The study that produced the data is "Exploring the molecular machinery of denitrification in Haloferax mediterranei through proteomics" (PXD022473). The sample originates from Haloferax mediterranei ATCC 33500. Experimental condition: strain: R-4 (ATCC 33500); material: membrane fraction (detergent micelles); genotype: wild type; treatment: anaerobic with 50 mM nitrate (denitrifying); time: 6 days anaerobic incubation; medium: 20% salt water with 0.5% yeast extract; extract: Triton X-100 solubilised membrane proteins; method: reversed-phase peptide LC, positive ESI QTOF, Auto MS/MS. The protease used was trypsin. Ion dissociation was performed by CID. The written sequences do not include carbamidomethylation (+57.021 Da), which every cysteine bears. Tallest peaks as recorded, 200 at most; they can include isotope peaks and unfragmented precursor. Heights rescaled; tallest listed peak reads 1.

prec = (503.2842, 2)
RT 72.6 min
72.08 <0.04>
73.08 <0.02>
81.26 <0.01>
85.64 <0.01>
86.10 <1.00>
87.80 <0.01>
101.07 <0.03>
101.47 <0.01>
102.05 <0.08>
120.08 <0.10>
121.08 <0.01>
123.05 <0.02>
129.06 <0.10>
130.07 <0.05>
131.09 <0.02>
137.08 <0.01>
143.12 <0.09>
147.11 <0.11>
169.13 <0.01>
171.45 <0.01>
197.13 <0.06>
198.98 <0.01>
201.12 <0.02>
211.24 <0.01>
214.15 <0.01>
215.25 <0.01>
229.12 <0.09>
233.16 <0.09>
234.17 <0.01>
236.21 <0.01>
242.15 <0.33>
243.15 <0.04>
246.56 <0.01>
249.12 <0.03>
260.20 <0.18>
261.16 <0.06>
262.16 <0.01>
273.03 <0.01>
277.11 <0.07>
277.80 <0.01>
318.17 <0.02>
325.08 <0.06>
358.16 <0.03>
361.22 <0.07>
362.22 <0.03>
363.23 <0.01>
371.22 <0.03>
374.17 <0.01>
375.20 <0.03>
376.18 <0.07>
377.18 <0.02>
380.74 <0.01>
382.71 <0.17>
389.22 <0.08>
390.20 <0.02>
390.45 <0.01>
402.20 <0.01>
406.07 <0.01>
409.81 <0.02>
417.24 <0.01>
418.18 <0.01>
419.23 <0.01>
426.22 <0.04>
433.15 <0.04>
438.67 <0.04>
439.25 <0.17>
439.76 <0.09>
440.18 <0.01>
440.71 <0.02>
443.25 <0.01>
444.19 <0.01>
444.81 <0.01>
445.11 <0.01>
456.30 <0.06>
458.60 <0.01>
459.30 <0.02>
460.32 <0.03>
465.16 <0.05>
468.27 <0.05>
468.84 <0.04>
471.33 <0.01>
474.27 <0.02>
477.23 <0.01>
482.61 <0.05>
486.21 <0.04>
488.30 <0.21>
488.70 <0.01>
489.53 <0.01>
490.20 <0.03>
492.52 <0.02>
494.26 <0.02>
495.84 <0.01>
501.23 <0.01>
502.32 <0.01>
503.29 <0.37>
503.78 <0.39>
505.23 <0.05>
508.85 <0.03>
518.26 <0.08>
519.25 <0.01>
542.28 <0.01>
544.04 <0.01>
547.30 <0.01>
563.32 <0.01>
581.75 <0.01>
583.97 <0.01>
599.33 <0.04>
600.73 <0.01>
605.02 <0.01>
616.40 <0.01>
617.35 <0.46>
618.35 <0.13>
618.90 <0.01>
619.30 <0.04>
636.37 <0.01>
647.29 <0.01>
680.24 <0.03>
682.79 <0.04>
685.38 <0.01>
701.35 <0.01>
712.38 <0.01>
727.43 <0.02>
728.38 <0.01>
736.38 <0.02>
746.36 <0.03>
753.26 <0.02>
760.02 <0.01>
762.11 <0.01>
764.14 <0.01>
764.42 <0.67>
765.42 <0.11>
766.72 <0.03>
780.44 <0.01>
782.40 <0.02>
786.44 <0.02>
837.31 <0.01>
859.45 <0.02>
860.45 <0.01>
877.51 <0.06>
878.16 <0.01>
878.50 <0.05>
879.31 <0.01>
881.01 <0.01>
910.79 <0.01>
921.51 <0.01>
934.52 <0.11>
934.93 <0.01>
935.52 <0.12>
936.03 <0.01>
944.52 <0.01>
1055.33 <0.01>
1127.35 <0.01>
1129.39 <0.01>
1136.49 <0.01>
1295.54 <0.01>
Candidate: AGLFEVELK
Probability: 0.99
Elemental formula: C47H76N10O14 | Monoisotopic mass: 1004.5542 Da | Precursor error: -0.4 ppm | Explained intensity: 68% | Backbone bonds with an ion: 7 of 8 | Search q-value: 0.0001 | Neutral mass: 1004.554 Da | Order taken from the database: V6-E7
Fragment ions:
147.11 y(1) +K
260.20 y(2) +L
488.30 y(4) +VE
617.35 y(5) +E
764.42 y(6) +F
382.71 y(6)²⁺
877.51 y(7) +L
439.25 y(7)²⁺
934.52 y(8) +G
129.06 b(2) +AG
242.15 b(3) +L
389.22 b(4) +F
518.26 b(5) +E
746.36 b(7) +VE
859.45 b(8) +L
371.22 y(3)-H2O
599.33 y(5)-H2O
101.07 a(2)
214.15 a(3)
361.22 a(4)
503.29 prec²⁺
201.12 internal-EV-CO
229.12 internal-EV
233.16 internal-LF-CO
261.16 internal-LF
358.16 internal-EVE
376.18 internal-FEV
390.20 internal-LFE
72.08 imm V
86.10 imm L/I
102.05 imm E
120.08 imm F
121.08 imm F+i
234.17 internal-LF-CO+i
243.15 b(3)+i
362.22 a(4)+i
439.76 y(7)²⁺+i
765.42 y(6)+i
860.45 b(8)+i
935.52 y(8)+i